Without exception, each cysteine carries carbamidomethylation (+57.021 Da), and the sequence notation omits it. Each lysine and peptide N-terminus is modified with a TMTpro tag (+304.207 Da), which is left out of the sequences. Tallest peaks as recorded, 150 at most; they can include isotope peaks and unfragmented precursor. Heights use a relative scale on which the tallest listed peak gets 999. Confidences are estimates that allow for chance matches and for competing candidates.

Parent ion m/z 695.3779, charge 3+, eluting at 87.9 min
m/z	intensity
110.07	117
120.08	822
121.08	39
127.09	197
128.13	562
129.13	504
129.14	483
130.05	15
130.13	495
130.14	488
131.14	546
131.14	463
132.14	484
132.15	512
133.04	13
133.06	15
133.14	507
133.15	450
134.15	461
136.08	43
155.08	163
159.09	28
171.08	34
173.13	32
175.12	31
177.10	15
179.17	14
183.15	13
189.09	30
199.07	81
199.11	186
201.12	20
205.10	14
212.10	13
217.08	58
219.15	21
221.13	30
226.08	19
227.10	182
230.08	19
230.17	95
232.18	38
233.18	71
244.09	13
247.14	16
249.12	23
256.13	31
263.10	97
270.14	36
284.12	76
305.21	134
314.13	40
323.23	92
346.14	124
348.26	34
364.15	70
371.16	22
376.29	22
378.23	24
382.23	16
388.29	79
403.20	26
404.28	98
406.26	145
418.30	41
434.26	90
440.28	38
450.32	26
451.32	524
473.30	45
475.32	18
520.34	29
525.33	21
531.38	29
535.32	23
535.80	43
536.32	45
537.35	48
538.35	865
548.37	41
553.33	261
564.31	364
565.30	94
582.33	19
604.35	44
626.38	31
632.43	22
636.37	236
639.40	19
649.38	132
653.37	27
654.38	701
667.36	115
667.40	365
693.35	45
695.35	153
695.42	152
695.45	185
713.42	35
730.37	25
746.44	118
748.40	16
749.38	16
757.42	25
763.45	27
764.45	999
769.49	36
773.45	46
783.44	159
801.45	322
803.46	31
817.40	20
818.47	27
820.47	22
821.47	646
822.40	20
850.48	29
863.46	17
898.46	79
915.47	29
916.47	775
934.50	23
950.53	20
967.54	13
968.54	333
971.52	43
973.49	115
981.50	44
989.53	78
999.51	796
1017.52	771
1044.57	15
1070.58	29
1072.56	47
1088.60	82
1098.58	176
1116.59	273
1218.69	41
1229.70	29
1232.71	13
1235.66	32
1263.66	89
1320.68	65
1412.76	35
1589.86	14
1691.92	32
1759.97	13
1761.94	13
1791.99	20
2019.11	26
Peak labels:
- 451.32: y1 +K
- 538.35: y2 +S
- 667.40: y3 +E
- 764.45: y4 +P
- 821.47: y5 +G
- 968.54: y6 +F
- 406.26: b1 +T
- 553.33: b2 +F
- 654.38: b3 +T
- 801.45: b4 +F
- 916.47: b5 +D
- 1017.52: b6 +T
- 1116.59: b7 +V
- 1263.66: b8 +F
- 1320.68: b9 +G
- 520.34: y2-H2O
- 649.38: y3-H2O
- 746.44: y4-H2O
- 803.46: y5-H2O
- 950.53: y6-H2O
- 535.32: b2-H2O
- 636.37: b3-H2O
- 783.44: b4-H2O
- 898.46: b5-H2O
- 999.51: b6-H2O
- 1098.58: b7-H2O
- 525.33: a2
- 626.38: a3
- 773.45: a4
- 989.53: a6
- 1088.60: a7
- 1235.66: a8
- 127.09: int(GP-CO)
- 155.08: int(GP)
- 173.13: int(TV-CO)
- 177.10: int(FG-CO)
- 189.09: int(DT-CO)
- 199.07: int(DT-H2O)
- 199.11: int(PE-CO)
- 201.12: int(TV)
- 205.10: int(FG)
- 217.08: int(DT)
- 219.15: int(VF-CO)
- 221.13: int(FT-CO)
- 227.10: int(PE)
- 247.14: int(VF)
- 249.12: int(FT)
- 263.10: int(FD)
- 284.12: int(GPE)
- 314.13: int(PES)
- 346.14: int(TFD-H2O)
- 364.15: int(TFD)
- 371.16: int(GPES)
- 120.08: imm(F)
- 305.21: cleaved tag
- 128.13: reporter ion
- 129.13: reporter ion
- 129.14: reporter ion
- 130.13: reporter ion
- 130.14: reporter ion
- 131.14: reporter ion
- 131.14: reporter ion
- 132.14: reporter ion
- 132.15: reporter ion
- 133.14: reporter ion
- 133.15: reporter ion
- 134.15: reporter ion
- 121.08: imm(F) isotope
Proposed sequence: TFTFDTVFGPESK
Reliability: 99%
Modifications: only the fixed ones; Calculated mass: 2083.1123 Da; Precursor error: -0.2 ppm; Cleavages seen: 12 of 12; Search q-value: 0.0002; Order taken from the database: none

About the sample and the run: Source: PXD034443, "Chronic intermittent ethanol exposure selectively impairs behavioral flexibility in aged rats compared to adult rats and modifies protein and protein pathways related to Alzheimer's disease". The sample was obtained from Rattus norvegicus. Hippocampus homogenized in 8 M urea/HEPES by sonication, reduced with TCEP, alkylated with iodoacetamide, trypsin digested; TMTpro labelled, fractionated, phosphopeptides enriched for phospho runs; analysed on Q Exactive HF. Sample details: material: hippocampus; time: aged (70 weeks old at start); tmt mix: ethanol gavage and water gavage rats; fraction: 10. Digestion protease: trypsin. Mass spectrometer: Q Exactive HF.